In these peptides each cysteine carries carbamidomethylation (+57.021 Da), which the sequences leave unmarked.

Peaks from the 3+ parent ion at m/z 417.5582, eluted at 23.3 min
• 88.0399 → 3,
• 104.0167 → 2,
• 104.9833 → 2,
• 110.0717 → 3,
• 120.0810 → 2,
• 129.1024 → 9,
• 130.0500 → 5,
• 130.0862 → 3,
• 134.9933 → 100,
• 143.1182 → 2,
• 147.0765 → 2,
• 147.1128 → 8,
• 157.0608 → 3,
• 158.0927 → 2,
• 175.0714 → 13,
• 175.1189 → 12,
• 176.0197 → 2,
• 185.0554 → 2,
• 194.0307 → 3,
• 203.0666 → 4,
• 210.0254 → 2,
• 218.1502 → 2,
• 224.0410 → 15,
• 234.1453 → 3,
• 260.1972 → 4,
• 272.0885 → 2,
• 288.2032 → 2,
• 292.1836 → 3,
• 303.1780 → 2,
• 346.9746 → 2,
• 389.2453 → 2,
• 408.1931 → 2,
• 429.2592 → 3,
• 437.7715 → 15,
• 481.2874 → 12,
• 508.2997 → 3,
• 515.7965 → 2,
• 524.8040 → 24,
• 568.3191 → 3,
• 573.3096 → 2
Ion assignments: y_1 = 175.1189; y_4 = 508.2997; y_6²⁺ = 389.2453; y_7²⁺ = 437.7715; y_8²⁺ = 481.2874; y_9²⁺ = 524.8040; y_10²⁺ = 568.3191; b_2 = 203.0666; y_1-NH3 = 158.0927; y_7-NH3²⁺ = 429.2592; y_9-H2O²⁺ = 515.7965; b_2-H2O = 185.0554; b_3-H2O = 272.0885; a_1 = 88.0399; a_2 = 175.0714; immonium H = 110.0717
Assignment: DSSSPLRPVHR
Assignment confidence: high
Alternative assignments: nothing close
Modifications: none
Calculated monoisotopic mass: 1249.6527 Da
Cleavages seen: 7 of 10
Protein match: Histone H2A (Esi_0014_0160, D8LEZ8)
Location: 20-30
Protein's organism: Ectocarpus siliculosus
Neutral mass: 1249.653 Da
Cleavage: one end was not made by the enzyme

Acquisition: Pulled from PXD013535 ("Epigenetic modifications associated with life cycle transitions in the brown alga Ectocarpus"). Species sampled: Ectocarpus siliculosus. Recorded for this sample: strain: Ec32; material: histones from isolated nuclei; extract: acid-extracted histones, SDS-PAGE gel band, protease digest. Proteins were digested with trypsin. For these measurements the instrument was Q Exactive HF-X and fragmentation was done by HCD.